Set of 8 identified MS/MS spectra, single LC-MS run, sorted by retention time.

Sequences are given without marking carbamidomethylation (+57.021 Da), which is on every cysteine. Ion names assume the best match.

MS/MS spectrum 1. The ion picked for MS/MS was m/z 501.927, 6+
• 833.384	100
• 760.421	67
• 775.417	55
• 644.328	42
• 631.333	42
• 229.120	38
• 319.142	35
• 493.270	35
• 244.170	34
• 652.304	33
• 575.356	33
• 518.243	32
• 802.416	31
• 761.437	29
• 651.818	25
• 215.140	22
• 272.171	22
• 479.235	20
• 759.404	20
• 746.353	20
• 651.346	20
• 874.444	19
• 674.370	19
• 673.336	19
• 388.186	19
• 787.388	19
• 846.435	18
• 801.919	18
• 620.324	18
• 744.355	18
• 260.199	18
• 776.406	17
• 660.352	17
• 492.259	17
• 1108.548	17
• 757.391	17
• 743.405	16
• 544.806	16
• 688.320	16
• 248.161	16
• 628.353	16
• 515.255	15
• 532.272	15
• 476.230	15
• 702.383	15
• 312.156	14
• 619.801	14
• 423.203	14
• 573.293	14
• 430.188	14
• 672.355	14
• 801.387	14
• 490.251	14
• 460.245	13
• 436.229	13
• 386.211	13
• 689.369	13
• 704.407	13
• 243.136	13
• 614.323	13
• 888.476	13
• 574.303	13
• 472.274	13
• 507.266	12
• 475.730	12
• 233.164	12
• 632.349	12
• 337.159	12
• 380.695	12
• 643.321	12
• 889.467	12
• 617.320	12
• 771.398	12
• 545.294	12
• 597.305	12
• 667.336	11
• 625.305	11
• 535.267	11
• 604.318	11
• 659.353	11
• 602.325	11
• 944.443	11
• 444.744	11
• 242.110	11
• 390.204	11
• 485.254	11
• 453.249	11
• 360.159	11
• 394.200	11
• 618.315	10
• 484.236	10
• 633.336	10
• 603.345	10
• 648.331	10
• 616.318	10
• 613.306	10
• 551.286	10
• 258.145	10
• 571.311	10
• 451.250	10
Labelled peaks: 248.161: y2 +TK, 479.235: y4 +AC, 337.159: y6++ +GH, 744.355: y7 +A, 423.203: y8++ +T, 688.320: b6, 787.388: b7 +V, 394.200: b7++, 475.730: b8++ +Y, 532.272: b9++ +L, 625.305: b11++ +EG, 476.230: b8++ iso1
What it could be:
- ALNDHHVYLEGTLLKPNM(+15.99)VTAGHACTK [90%]
Matched intensity: 10%

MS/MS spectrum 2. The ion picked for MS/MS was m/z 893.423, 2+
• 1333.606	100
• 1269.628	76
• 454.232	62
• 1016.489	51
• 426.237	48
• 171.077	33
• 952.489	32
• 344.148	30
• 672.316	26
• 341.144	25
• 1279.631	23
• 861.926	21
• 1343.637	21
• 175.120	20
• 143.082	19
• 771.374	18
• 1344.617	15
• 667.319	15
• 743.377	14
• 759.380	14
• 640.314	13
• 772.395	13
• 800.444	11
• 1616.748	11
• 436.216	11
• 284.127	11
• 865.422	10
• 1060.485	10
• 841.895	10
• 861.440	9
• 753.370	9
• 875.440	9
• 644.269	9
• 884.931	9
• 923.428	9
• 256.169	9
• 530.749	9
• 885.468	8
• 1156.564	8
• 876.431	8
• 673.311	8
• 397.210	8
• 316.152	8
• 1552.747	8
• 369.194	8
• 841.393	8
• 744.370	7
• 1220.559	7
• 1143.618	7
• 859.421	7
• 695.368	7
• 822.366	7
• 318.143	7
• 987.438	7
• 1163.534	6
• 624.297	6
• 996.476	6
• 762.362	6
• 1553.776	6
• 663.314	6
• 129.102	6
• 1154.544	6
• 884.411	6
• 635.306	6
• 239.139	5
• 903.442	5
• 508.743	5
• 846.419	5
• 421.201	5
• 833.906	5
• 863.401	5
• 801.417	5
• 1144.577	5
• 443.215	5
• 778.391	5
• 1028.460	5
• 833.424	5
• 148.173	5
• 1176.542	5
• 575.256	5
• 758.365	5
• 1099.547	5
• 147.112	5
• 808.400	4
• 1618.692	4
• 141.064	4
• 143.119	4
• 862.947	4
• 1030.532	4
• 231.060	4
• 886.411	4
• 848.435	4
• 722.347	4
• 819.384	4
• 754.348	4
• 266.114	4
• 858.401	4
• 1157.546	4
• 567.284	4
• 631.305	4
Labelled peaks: 175.120: y1 +R, 822.366: y7, 923.428: y8 +T, 1060.485: y9 +H, 530.749: y9++, 1343.637: y11 +PW, 672.316: y11++, 778.391: y13++ +IV, 231.060: b2 +DD, 344.148: b3 +I, 443.215: b4 +V, 863.401: b7 +PWH, 640.314: y11-CH4SO++, 663.314: y11-H2O++, 316.152: a3, 884.411: p-H2O++
What it could be:
- DDIVPWHTSM(+15.99)QVADR [90%]
Matched intensity: 15%

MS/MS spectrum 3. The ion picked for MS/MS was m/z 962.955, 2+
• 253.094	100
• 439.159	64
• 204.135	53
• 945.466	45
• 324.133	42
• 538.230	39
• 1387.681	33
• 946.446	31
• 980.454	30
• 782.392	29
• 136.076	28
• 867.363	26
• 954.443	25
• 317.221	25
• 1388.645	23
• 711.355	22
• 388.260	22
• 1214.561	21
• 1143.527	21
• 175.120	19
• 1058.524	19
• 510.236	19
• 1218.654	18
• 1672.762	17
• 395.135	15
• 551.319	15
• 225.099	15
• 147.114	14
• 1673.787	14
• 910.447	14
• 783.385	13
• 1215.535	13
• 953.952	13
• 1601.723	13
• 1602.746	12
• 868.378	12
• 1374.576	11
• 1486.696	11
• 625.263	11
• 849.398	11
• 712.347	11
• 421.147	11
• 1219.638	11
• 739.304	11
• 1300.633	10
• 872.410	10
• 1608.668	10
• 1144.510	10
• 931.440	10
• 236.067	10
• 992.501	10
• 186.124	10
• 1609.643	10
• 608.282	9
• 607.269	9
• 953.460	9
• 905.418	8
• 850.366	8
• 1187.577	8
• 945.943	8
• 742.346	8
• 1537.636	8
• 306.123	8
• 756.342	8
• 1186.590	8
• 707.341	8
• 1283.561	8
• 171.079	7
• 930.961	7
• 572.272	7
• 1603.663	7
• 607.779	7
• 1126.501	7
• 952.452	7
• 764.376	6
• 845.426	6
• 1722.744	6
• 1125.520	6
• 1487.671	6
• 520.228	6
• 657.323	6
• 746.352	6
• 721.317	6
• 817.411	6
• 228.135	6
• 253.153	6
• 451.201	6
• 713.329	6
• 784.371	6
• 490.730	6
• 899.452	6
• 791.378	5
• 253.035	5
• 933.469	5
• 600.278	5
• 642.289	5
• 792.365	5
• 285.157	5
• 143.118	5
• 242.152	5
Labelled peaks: 147.114: y1 +K, 204.135: y2 +G, 317.221: y3 +I, 388.260: y4 +A, 551.319: y5 +Y, 711.355: y6 +C, 782.392: y7 +A, 945.466: y8 +Y, 1058.524: y9 +L, 1186.590: y10 +Q, 1300.633: y11 +N, 1387.681: y12 +S, 253.094: b2 +DH, 324.133: b3 +A, 439.159: b4 +D, 538.230: b5 +V, 625.263: b6 +S, 739.304: b7 +N, 867.363: b8 +Q, 980.454: b9 +L, 490.730: b9++, 1143.527: b10 +Y, 572.272: b10++, 1214.561: b11 +A, 607.779: b11++, 1374.576: b12 +C, 1537.636: b13 +Y, 1608.668: b14 +A, 186.124: y2-H2O, 306.123: b3-H2O, 421.147: b4-H2O, 520.228: b5-H2O, 1125.520: b10-H2O, 1126.501: b10-NH3, 225.099: a2, 510.236: a5, 952.452: a9, 953.952: p-H2O++, 954.443: p-NH3++, 242.152: internal QL, 136.076: immonium Y, 608.282: b11++ iso1
What it could be:
- DHADVSNQLYACYAIGK [99%]
Matched intensity: 62%

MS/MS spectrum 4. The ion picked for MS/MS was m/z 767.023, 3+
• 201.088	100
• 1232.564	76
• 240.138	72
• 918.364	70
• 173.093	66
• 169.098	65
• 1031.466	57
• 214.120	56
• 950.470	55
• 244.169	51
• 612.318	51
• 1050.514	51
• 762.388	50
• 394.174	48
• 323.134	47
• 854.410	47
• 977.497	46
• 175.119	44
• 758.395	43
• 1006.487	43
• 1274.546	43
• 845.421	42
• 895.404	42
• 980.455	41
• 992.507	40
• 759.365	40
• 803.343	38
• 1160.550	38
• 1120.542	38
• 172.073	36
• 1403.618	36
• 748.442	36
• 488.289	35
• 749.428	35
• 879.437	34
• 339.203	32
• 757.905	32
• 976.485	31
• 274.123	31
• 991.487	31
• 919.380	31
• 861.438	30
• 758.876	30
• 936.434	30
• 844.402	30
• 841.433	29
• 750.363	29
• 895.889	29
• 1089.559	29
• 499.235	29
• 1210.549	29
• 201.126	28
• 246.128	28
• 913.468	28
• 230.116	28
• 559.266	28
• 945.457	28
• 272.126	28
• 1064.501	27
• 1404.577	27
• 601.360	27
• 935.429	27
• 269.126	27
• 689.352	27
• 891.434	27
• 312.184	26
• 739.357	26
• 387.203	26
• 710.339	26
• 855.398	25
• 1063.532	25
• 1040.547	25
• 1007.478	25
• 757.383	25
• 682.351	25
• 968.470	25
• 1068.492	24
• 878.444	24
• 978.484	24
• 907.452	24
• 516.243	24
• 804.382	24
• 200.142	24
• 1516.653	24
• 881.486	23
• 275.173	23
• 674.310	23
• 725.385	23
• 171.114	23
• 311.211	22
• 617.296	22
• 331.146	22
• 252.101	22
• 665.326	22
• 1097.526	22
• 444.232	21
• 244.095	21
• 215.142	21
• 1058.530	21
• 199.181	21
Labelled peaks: 275.173: y2 +QK, 559.266: y4 +M(+15.99)H, 674.310: y5 +D, 803.343: y6 +E, 918.364: y7 +D, 1031.466: y8 +L, 1274.546: y10 +NE, 1516.653: y12 +LE, 895.404: y14++ +CL, 980.455: y16++ +AV, 1064.501: y18++ +PA, 172.073: b2 +GN, 269.126: b3 +P, 1210.549: y10-CH4SO, 936.434: y15-NH3++, 252.101: b3-NH3, 323.134: b4-NH3, 394.174: b5-NH3, 878.444: b9-H2O, 879.437: b9-NH3
What it could be:
- GNPAAVCLLENELDEDM(+15.99)HQK [99%]
Matched intensity: 21%

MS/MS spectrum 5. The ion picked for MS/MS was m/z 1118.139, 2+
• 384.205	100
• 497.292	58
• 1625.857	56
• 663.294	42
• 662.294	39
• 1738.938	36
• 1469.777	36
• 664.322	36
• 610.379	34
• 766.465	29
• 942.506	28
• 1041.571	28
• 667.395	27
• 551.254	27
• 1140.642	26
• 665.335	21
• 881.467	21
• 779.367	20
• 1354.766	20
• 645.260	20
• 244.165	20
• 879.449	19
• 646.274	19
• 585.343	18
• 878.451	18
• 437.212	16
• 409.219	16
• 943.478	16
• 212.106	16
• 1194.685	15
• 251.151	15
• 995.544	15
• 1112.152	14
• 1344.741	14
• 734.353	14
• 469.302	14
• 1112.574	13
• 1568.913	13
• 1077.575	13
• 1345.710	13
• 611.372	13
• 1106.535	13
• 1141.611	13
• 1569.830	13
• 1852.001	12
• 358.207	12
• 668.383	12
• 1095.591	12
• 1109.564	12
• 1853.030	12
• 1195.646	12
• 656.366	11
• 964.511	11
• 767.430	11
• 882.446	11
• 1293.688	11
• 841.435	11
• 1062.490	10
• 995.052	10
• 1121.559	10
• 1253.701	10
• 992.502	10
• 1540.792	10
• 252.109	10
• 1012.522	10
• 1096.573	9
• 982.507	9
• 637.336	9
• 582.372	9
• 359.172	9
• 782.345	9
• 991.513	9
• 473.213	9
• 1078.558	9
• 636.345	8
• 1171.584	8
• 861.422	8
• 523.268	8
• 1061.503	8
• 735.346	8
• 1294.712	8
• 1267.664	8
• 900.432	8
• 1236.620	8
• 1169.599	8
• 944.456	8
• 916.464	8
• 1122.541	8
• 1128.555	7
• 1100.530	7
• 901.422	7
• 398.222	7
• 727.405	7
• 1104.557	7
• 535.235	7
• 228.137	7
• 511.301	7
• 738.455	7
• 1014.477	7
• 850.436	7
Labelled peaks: 244.165: y2 +PK, 358.207: y3 +N, 585.343: y6 +GGL, 656.366: y7 +A, 727.405: y8 +A, 942.506: y10 +TN, 1041.571: y11 +V, 1140.642: y12 +V, 1253.701: y13 +L, 1354.766: y14 +T, 1469.777: y15 +D, 1625.857: y17 +GV, 1738.938: y18 +L, 995.052: y20++ +HL, 384.205: b3 +VFH, 497.292: b4 +L, 610.379: b5 +L, 667.395: b6 +G, 766.465: b7 +V, 1194.685: b11, 964.511: b9-H2O, 582.372: a5, 511.301: internal FHLL
What it could be:
- VFHLLGVDTLVVTNAAGGLNPK [99%]
Matched intensity: 39%

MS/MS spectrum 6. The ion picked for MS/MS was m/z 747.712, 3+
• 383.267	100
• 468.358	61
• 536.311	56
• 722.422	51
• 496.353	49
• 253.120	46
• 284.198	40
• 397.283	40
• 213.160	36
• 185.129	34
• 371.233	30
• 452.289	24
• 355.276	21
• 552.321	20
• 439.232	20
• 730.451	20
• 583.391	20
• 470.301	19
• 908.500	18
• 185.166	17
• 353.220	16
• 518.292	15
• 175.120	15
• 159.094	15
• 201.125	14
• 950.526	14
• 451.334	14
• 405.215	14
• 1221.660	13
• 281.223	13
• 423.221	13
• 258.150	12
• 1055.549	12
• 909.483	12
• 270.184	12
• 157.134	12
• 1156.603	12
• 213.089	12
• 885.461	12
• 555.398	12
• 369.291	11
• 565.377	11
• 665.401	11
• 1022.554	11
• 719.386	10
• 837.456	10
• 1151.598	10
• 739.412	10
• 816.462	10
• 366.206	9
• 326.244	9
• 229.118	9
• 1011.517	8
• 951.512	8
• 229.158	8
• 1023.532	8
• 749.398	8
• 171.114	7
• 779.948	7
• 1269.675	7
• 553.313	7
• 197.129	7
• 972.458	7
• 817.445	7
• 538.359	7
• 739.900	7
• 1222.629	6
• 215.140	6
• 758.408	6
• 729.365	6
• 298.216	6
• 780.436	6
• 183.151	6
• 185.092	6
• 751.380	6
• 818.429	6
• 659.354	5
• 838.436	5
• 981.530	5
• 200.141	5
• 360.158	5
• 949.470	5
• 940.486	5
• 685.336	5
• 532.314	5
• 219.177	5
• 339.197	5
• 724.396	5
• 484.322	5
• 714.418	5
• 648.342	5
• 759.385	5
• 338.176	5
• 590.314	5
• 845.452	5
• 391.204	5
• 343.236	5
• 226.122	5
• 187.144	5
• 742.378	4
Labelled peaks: 175.120: y1 +R, 439.232: y3 +TY, 552.321: y4 +I, 665.401: y5 +L, 722.422: y6 +G, 908.500: y7 +W, 1022.554: y8 +N, 1151.598: y9 +E, 685.336: y11++ +AM(+15.99), 972.458: y17++, 185.129: b2 +IA, 298.216: b3 +I, 157.134: a2, 159.094: immonium W
What it could be:
- IAIPDFGTGAM(+15.99)ENWGLITYR [99%]
Matched intensity: 17%

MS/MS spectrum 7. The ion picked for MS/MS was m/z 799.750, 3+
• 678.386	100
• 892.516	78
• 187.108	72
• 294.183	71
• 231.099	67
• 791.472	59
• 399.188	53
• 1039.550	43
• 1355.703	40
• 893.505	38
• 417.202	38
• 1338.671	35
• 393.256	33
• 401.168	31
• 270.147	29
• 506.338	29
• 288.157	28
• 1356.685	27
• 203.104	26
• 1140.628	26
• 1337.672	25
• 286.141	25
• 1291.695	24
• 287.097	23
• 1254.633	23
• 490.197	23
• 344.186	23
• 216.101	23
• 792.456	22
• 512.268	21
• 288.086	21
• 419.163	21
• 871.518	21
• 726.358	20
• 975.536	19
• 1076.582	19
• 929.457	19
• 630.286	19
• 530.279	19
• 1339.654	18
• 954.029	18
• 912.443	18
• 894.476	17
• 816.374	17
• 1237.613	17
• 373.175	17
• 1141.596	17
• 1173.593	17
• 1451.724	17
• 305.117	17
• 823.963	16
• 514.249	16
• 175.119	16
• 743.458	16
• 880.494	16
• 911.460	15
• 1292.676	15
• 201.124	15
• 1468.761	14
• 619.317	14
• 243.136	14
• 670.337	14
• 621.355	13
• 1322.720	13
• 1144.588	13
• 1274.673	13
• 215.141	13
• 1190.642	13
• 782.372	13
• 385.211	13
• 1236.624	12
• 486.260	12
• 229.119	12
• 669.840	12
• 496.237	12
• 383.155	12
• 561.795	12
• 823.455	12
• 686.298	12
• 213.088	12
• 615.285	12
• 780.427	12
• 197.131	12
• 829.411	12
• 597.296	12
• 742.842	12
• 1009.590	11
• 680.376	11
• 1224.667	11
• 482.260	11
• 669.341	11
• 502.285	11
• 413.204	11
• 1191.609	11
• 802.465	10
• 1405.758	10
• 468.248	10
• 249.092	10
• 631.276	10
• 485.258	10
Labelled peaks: 294.183: y2 +FK, 393.256: y3 +V, 197.131: y3++, 506.338: y4 +I, 621.355: y5 +D, 678.386: y6 +G, 791.472: y7 +L, 892.516: y8 +T, 1039.550: y9 +M(+15.99), 1254.633: y11 +NT, 1355.703: y12 +T, 1468.761: y13 +I, 187.108: b2 +SV, 288.157: b3 +T, 417.202: b4 +E, 530.279: b5 +L, 816.374: b8 +NGD, 929.457: b9 +I, 561.795: y10-H2O++, 1190.642: y11-CH4SO, 1236.624: y11-H2O, 1237.613: y11-NH3, 619.317: y11-NH3++, 1291.695: y12-CH4SO, 1337.672: y12-H2O, 1338.671: y12-NH3, 669.341: y12-H2O++, 669.840: y12-NH3++, 1451.724: y13-NH3, 270.147: b3-H2O, 399.188: b4-H2O, 512.268: b5-H2O, 911.460: b9-H2O, 912.443: b9-NH3, 201.124: internal VT, 203.104: internal TE-CO, 213.088: internal TE-H2O, 215.141: internal IT, 216.101: internal TN, 229.119: internal DI, 231.099: internal TE, 243.136: internal EL, 249.092: internal TM(+15.99), 286.141: internal GDI, 287.097: internal NGD, 385.211: internal GDIV, 670.337: y12-NH3++ iso1
What it could be:
- SVTELNGDIITNTM(+15.99)TLGDIVFK [99%]
Matched intensity: 61%

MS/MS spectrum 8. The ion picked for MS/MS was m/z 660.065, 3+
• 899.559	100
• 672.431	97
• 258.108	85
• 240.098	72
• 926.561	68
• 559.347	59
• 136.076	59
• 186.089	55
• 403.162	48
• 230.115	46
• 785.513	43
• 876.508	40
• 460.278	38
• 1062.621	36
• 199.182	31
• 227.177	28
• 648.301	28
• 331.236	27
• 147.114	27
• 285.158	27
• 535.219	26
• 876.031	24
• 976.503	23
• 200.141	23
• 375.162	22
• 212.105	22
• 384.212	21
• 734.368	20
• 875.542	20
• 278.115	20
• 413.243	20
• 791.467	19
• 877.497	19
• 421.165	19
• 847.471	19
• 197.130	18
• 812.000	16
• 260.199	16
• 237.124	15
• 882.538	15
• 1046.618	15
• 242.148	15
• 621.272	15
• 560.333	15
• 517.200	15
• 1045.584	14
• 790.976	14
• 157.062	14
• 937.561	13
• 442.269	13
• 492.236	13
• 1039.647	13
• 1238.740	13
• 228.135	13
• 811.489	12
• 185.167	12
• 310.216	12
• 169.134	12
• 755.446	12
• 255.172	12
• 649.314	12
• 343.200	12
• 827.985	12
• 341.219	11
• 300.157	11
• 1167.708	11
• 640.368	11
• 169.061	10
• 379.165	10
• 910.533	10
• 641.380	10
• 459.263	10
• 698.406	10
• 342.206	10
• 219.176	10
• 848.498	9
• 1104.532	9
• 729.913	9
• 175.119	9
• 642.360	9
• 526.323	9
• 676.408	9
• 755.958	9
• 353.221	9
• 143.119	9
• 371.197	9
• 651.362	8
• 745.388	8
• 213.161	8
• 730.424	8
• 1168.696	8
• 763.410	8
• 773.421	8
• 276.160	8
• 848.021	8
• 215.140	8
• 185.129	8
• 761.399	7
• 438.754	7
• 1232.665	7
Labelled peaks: 175.119: y1 +R, 926.561: y7, 1039.647: y8 +I, 1167.708: y9 +Q, 1238.740: y10 +A, 676.408: y11++ +L, 755.446: y13++ +SA, 790.976: y14++ +A, 186.089: b2 +AN, 285.158: b3 +V, 169.061: b2-NH3
What it could be:
- ANVIASALAQIPQKVLWR [90%]
Matched intensity: 12%

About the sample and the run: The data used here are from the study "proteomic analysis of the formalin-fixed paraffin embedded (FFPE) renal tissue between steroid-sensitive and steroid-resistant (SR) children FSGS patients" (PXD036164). The sample was prepared from Homo sapiens. Conditions of this sample: material: kidney biopsy, formalin-fixed paraffin-embedded; clinical group: focal segmental glomerulosclerosis (children). The digesting enzyme was trypsin. MS2 spectra: HCD, acquired on Q Exactive HF.